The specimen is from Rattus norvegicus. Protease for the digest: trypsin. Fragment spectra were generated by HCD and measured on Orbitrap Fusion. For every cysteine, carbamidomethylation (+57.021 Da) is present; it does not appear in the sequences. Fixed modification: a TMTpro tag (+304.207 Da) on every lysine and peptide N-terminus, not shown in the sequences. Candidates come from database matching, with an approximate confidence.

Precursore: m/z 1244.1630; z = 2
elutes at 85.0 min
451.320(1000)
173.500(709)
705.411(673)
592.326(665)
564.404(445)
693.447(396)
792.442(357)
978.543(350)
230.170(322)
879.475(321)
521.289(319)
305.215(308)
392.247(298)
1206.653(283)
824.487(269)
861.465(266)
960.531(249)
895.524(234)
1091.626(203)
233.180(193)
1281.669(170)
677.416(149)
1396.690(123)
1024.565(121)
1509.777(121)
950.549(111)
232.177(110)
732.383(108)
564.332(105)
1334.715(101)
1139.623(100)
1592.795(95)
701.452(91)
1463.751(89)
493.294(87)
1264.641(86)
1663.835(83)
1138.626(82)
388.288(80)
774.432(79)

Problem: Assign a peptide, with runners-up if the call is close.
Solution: SEALSSVLDQEEAMEIK
Estimated confidence: confident, 99%

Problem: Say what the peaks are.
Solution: 305.215 cleaved tag, 392.247 b1, 451.320 y1, 493.294 a2, 521.289 b2, 564.332 a3, 564.404 y2, 592.326 b3, 677.416 a4, 693.447 y3, 705.411 b4, 774.432 b5-H2O, 792.442 b5, 824.487 y4, 861.465 b6-H2O, 879.475 b6, 895.524 y5, 950.549 a7, 960.531 b7-H2O, 978.543 b7, 1024.565 y6, 1091.626 b8, 1206.653 b9, 1264.641 y8-NH3, 1281.669 y8, 1334.715 b10, 1396.690 y9, 1463.751 b11, 1509.777 y10, 1592.795 b12, 1663.835 b13

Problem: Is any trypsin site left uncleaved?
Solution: It has none.

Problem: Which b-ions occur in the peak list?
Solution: b1, b2, b3, b4, b5, b6, b7, b8, b9, b10, b11, b12 and b13.

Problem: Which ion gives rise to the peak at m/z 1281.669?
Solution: m/z 1281.669 is identified as y8, representing the last 8 residues (QEEAMEIK), charge 1+.

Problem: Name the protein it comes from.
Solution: TP53-binding protein 1 (Tp53bp1, F1M842), residues 636 to 652.